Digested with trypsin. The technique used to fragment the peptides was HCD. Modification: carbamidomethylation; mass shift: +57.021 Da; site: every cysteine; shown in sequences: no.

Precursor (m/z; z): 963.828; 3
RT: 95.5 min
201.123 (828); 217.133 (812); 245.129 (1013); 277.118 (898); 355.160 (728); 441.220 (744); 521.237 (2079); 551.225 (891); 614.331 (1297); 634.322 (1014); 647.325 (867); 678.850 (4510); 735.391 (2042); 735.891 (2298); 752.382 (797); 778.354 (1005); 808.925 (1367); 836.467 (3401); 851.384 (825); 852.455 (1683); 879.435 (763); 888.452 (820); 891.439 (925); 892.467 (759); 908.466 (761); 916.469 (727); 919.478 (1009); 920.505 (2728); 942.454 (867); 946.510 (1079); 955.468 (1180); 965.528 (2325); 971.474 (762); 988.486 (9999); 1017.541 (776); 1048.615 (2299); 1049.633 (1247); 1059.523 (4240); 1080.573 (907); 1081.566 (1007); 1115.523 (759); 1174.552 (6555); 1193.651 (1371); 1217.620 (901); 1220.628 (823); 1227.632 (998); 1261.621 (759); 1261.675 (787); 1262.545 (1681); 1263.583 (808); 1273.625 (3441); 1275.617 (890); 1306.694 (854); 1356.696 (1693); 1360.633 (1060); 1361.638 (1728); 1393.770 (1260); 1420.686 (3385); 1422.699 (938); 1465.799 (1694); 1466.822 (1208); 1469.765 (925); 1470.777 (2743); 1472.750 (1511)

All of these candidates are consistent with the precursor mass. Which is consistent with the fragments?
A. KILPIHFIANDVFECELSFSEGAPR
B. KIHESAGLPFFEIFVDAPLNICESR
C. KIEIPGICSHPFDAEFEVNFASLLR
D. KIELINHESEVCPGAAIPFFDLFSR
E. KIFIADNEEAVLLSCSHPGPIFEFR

Selected: B, KIHESAGLPFFEIFVDAPLNICESR. The matched b and y ions number 0 for A, 17 for B, 0 for C, 0 for D and 0 for E.

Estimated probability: 0.99
Peak labels: 551.225: y4 | 778.354: y6 | 891.439: y7 | 988.486: y8 | 1059.523: y9 | 1174.552: y10 | 1273.625: y11 | 1420.686: y12 | 836.467: b8 | 1080.573: b10 | 1227.632: b11 | 614.331: b11^2 | 1356.696: b12 | 678.850: b12^2 | 1469.765: b13 | 735.391: b13^2 | 808.925: b14^2 | 245.129: y2-NH3 | 971.474: y8-NH3 | 277.118: int FE | 521.237: int PFFE | 634.322: int PFFEI | 735.891: b13^2 13C